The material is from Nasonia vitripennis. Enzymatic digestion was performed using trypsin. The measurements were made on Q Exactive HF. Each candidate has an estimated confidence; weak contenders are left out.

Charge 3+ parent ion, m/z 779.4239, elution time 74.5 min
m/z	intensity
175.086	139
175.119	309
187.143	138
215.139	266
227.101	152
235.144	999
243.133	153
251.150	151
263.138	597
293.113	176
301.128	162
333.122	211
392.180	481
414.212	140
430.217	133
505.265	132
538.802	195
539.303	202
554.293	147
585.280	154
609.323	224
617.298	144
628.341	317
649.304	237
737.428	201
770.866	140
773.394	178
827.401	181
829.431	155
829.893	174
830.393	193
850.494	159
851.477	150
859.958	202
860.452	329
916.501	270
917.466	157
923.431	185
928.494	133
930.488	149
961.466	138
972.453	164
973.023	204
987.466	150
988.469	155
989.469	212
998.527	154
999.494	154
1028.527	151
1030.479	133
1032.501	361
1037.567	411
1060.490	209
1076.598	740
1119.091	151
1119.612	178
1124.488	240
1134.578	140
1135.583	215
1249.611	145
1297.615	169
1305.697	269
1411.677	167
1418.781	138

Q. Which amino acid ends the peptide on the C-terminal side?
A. Lysine (K)

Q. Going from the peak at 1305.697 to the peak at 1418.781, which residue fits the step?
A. Gap of 113.084 observed, consistent with residue mass 113.084 for leucine or isoleucine (L/I).

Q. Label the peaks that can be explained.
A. 235.144 a2; 263.138 b2; 392.180 b3; 414.212 int(LYH); 505.265 b4; 538.802 y9++; 539.303 y9++ 13C; 609.323 y5; 850.494 y7; 859.958 y14++; 916.501 y15++; 1037.567 y17++; 1076.598 y9; 1119.091 y18++; 1305.697 y11; 1418.781 y12

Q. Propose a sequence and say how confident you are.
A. VYEILYHLTQPEIKADLYK [very strong, 99%]

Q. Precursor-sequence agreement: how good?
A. The computed m/z is 779.4227; the error is therefore +1.5 ppm.

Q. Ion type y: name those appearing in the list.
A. y5, y7, y9, y11, y12, y14, y15, y17 and y18.

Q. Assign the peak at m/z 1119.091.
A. That's y18++ at m/z 1119.091, in other words the last 18 residues (YEILYHLTQPEIKADLYK), charge 2+.